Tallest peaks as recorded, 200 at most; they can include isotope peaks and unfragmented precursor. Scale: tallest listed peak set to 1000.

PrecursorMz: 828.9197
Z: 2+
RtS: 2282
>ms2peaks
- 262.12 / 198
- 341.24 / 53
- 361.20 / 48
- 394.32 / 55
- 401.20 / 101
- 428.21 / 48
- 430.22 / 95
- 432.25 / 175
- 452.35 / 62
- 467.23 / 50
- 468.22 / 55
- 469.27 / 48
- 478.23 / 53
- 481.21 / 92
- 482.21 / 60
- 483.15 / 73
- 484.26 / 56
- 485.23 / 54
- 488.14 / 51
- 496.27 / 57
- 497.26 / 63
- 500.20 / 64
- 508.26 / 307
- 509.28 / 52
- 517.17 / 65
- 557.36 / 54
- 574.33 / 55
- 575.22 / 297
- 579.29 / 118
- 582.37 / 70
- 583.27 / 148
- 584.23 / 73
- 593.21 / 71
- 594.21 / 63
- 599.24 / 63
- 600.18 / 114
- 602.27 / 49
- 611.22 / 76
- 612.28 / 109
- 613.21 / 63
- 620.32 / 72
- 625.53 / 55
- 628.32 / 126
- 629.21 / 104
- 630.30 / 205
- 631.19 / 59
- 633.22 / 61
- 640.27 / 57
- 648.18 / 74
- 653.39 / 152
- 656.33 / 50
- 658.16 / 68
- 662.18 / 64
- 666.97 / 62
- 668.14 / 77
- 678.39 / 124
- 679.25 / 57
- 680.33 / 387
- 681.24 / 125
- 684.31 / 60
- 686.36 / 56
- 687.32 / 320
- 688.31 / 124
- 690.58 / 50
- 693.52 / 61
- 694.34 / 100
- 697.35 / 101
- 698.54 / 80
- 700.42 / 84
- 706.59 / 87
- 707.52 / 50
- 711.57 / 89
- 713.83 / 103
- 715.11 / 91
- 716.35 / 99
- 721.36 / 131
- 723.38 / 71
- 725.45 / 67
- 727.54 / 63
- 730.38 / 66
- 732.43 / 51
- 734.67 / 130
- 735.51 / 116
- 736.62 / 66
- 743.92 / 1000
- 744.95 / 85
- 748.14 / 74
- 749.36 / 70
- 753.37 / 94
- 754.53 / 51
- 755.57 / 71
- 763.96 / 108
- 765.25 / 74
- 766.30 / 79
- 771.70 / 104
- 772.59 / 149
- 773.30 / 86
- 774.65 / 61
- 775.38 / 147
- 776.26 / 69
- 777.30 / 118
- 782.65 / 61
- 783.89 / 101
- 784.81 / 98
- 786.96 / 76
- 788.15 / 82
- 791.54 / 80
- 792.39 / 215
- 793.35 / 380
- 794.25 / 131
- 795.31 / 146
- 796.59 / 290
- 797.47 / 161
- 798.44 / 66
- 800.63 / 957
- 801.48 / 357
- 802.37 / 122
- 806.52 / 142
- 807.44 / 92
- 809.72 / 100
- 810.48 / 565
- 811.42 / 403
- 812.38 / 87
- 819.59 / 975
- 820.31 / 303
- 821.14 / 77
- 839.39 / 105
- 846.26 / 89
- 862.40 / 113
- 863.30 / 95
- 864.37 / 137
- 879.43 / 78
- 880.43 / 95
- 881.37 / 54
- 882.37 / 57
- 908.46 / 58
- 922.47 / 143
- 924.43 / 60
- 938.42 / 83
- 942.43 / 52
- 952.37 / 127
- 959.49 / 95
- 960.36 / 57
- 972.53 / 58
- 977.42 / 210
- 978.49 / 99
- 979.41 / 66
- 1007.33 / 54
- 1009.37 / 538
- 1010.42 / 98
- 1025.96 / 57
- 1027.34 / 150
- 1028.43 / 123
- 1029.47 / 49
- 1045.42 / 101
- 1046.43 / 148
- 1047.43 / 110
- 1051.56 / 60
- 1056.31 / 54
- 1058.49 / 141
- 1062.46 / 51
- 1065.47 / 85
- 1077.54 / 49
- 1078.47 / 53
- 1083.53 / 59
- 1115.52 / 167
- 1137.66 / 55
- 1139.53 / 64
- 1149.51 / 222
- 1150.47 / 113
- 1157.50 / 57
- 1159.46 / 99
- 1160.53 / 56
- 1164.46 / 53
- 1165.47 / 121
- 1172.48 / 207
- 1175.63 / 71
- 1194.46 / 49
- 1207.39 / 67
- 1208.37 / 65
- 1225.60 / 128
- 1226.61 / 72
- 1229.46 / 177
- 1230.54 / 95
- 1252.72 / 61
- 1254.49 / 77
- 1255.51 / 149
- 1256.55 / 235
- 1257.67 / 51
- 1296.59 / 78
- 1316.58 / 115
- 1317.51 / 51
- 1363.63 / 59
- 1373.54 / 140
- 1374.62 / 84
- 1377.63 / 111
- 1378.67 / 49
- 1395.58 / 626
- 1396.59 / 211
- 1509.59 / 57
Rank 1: AVIGSGYSEITM(+15.99)AVSR (prob. 0.99)
PTMs: oxidation on M12; Formula: C70H117N19O25S; Share of listed intensity explained: 34%; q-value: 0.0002; Observed mass: 1655.825 Da
Ions assigned:
262.12 → y2
341.24 → b4
361.20 → y3
428.21 → b5
432.25 → y4
467.23 → b6-18
485.23 → b6
579.29 → y5
620.32 → a7
630.30 → b7-18
631.19 → b7-18 13C
648.18 → b7
680.33 → y6
681.24 → y6 13C
687.32 → y13(2+)
743.92 → y14(2+)
775.38 → y7-18
793.35 → y7
794.25 → y7 13C
819.59 → prec-18(2+)
846.26 → b9-18
864.37 → b9
922.47 → y8
959.49 → b10-18
960.36 → b10-18 13C
977.42 → b10
978.49 → b10 13C
1009.37 → y9
1010.42 → y9 13C
1078.47 → b11
1172.48 → y10
1225.60 → b12
1226.61 → b12 13C
1229.46 → y11
1230.54 → y11 13C
1296.59 → b13
1316.58 → y12
1317.51 → y12 13C
1373.54 → y13
1374.62 → y13 13C
1377.63 → b14-18
1378.67 → b14-18 13C
1395.58 → b14
1396.59 → b14 13C

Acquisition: The sample: run type: standard; material: synthetic tryptic peptide pool. The instrument in this experiment was Orbitrap Fusion ETD; ions were fragmented by CID. The fragment scans are low resolution (about ±0.5 m/z). Origin: chemical peptide synthesis.